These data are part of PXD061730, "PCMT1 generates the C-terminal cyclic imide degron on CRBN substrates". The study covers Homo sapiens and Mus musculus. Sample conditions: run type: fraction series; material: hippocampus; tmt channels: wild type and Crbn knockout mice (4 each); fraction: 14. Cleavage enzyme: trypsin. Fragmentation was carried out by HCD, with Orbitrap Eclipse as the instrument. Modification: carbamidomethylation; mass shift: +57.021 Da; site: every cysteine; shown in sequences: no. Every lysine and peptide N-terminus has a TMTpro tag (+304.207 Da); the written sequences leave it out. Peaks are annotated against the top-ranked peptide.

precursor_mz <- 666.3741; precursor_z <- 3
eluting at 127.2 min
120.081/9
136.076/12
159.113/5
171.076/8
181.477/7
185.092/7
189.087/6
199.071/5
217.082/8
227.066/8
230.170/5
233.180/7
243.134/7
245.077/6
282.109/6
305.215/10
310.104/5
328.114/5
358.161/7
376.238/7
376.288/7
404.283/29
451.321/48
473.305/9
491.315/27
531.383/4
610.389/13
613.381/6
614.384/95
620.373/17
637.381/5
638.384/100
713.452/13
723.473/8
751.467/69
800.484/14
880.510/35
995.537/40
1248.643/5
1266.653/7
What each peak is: y1 (451.32), y2 (614.38), y3 (713.45), y4 (800.48), b1 (404.28), b2 (491.32), b3 (638.38), b4 (751.47), b5 (880.51), b6 (995.54), b2-H2O (473.31), b3-H2O (620.37), b9-H2O (1266.65), a1 (376.29), a3 (610.39), a4 (723.47), internal TS-H2O (171.08), internal TS (189.09), internal DT-H2O (199.07), internal DT (217.08), internal ED-H2O (227.07), internal LE (243.13), internal ED (245.08), internal LED (358.16), F immonium (120.08), Y immonium (136.08), whole tag (305.22)
First choice: VSFLEDTTSVYK
Probability correct: 99%
Mods: only the fixed ones
Molecular formula: C79[13C]14H147N15[15N]4O28
Calculated monoisotopic mass: 1996.1014 Da
Precursor mass error: -0.5 ppm
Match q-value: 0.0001
Protein: Nesprin-1 (Syne1, Q6ZWR6)
Location: 4768-4779
Protein's organism: Mus musculus
Order taken from the database: none